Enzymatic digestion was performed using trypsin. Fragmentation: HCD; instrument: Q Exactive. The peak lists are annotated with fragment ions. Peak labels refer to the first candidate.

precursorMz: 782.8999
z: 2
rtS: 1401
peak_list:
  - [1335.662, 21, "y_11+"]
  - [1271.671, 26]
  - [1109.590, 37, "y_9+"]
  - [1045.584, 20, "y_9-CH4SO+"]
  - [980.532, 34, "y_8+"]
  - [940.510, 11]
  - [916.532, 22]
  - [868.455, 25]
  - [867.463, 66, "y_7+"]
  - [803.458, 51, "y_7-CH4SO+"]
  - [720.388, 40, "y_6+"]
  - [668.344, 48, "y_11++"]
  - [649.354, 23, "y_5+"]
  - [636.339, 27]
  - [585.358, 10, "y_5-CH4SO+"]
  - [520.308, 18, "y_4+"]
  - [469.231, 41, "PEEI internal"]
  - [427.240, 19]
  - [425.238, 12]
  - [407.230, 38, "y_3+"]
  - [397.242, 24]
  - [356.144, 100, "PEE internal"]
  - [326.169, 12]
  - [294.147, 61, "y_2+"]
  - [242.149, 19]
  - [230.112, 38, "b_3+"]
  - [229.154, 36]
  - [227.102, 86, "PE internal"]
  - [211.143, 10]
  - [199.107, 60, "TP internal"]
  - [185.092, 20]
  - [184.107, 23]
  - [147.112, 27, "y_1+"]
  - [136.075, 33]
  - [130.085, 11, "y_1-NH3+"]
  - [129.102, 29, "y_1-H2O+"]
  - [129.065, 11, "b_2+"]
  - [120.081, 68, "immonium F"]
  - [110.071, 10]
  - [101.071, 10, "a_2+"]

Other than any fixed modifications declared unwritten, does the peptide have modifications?
Yes (oxidation on M13).

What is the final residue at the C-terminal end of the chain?
It is lysine (K).

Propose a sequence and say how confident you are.
GATPEEIFAELLM(+15.99)K (99%)

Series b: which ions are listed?
b2 and b3.

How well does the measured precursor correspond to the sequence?
The error is -0.1 ppm, given a calculated m/z of 782.9000.